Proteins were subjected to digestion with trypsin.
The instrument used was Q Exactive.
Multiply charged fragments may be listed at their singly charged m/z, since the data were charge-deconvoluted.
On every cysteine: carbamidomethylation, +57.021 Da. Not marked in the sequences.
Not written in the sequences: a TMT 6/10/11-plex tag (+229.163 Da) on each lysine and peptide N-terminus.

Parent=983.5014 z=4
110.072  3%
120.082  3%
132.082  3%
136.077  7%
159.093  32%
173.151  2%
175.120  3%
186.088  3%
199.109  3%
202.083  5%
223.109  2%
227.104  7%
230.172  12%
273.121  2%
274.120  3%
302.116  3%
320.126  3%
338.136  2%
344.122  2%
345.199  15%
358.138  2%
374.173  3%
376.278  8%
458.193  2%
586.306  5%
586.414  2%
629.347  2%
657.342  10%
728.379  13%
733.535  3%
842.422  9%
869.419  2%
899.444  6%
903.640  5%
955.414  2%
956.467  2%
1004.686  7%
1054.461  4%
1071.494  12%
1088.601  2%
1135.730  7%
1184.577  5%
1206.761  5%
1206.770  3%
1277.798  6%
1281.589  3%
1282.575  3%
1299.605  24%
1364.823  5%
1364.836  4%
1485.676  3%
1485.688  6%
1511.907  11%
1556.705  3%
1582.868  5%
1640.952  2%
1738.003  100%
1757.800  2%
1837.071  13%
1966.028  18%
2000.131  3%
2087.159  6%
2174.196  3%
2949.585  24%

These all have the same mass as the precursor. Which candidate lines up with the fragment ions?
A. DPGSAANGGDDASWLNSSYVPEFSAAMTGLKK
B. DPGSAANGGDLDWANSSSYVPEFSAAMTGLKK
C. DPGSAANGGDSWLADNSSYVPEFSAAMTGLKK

DPGSAANGGDLDWANSSSYVPEFSAAMTGLKK, candidate B.

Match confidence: 0.99
Ion assignments:
* 376.28 = y1
* 733.54 = y2
* 903.64 = y4
* 1004.69 = y5
* 1135.73 = y6
* 1206.76 = y7
* 1277.80 = y8
* 1364.84 = y9
* 1511.91 = y10
* 1640.95 = y11
* 1738.00 = y12
* 1837.07 = y13
* 2000.13 = y14
* 2087.16 = y15
* 2174.20 = y16
* 345.20 = b1
* 586.31 = b4
* 657.34 = b5
* 728.38 = b6
* 842.42 = b7
* 899.44 = b8
* 956.47 = b9
* 1071.49 = b10
* 1184.58 = b11
* 1299.61 = b12
* 1485.68 = b13
* 1757.80 = b16
* 1054.46 = b10-NH3
* 1281.59 = b12-H2O
* 1282.58 = b12-NH3
* 629.35 = a5
* 186.09 = AN internal
* 199.11 = PE-CO internal
* 202.08 = NS internal
* 227.10 = PE internal
* 273.12 = ANS internal
* 274.12 = AAM internal
* 302.12 = DW internal
* 320.13 = SSY-H2O internal
* 338.14 = SSY internal
* 344.12 = NGGD internal
* 374.17 = PEF internal
* 120.08 = imm. F
* 136.08 = imm. Y
* 159.09 = imm. W
* 230.17 = intact tag